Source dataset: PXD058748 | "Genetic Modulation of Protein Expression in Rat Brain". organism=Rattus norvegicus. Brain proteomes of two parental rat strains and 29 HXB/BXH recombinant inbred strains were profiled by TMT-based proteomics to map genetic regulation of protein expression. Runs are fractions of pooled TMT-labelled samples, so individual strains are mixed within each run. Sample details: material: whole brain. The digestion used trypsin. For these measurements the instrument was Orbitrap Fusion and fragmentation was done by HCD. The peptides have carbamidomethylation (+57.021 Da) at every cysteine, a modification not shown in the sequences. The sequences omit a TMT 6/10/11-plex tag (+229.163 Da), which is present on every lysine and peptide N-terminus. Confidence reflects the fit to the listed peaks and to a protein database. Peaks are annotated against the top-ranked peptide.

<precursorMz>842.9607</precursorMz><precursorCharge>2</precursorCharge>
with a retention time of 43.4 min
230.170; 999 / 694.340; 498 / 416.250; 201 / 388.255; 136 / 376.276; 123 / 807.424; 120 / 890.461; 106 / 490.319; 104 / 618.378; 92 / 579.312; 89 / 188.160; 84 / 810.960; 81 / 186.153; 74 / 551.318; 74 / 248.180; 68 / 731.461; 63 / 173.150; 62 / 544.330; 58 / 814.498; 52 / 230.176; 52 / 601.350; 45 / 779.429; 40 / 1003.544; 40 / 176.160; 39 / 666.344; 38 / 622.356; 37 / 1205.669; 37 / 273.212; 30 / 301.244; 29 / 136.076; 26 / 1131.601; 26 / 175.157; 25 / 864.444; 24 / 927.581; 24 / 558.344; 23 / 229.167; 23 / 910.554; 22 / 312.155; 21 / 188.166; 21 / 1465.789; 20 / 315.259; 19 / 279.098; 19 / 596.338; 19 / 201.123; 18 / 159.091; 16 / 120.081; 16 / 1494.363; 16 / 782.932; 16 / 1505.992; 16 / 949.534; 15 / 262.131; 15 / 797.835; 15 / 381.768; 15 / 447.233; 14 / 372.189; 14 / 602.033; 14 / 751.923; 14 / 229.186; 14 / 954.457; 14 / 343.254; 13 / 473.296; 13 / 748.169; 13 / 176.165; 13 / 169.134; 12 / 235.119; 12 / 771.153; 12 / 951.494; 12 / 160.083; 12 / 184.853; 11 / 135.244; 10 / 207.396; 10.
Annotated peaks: 376.276: y1; 490.319: y2; 618.378: y3; 731.461: y4; 416.250: b1; 579.312: b2; 694.340: b3; 807.424: b4; 954.457: b5; 473.296: y2-NH3; 601.350: y3-NH3; 814.498: y5-CH4SO; 927.581: y6-CH4SO; 1205.669: y8-CH4SO; 890.461: b5-CH4SO; 1003.544: b6-CH4SO; 1131.601: b7-CH4SO; 388.255: a1; 551.318: a2; 666.344: a3; 779.429: a4; 810.960: parent-CH4SO^2; 136.076: imm. Y; 159.091: imm. W; 230.170: intact tag
Putative peptide: WYDLM(+15.99)IQNK
Probability: 99%
Alternative assignments: none close
Formula: C72[13C]8H123N15[15N]2O20S | Calculated mass: 1683.9060 Da | Precursor error: +0.5 ppm | Explained intensity: 73% | Backbone bonds with an ion: 8 of 8 | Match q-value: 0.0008 | Precursor neutral mass: 1683.907 Da